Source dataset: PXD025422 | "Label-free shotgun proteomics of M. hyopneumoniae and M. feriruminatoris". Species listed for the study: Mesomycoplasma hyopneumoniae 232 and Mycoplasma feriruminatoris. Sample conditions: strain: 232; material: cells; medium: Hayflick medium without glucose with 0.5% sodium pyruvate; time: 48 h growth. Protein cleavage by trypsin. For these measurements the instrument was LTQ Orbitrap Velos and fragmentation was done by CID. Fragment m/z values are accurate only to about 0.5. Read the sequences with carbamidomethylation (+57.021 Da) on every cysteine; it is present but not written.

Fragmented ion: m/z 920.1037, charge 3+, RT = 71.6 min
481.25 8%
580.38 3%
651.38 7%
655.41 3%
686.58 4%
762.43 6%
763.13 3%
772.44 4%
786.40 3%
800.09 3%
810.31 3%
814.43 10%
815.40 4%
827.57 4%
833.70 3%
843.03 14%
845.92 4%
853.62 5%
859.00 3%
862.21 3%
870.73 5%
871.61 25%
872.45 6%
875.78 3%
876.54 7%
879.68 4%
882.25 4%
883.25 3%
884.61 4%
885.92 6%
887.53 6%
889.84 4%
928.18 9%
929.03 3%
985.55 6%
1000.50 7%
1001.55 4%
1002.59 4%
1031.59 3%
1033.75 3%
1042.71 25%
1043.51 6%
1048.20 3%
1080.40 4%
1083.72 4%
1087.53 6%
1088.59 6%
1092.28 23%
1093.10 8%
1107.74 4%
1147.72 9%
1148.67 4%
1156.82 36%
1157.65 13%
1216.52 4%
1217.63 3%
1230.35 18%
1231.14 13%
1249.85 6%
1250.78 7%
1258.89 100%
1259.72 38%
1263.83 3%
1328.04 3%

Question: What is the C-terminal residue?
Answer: K (lysine).

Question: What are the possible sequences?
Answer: NQGFEVNDLGPKNEESVSYAVYGNK, confident, 99%

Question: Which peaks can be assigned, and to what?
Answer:
y4: 481.25
y5: 580.38
y6: 651.38
y7: 814.43
y10: 1087.53
y11: 1216.52
y15 2+: 843.03
y16 2+: 871.61
y17 2+: 928.18
y18 2+: 985.55
y19 2+: 1042.71
y20 2+: 1092.28
y21 2+: 1156.82
y22 2+: 1230.35
y23 2+: 1258.89
y21-H2O 2+: 1147.72
y7 isotope: 815.40
y11 isotope: 1217.63

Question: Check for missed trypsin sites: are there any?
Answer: The sequence shows 1: after K12.

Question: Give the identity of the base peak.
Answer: The signal at m/z 1258.89 is annotated y23 2+: the last 23 residues (GFEVNDLGPKNEESVSYAVYGNK), charge 2+.

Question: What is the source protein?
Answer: Ribose-5-phosphate isomerase (mhp594, Q5ZZW3, Mesomycoplasma hyopneumoniae), residues 26 to 50.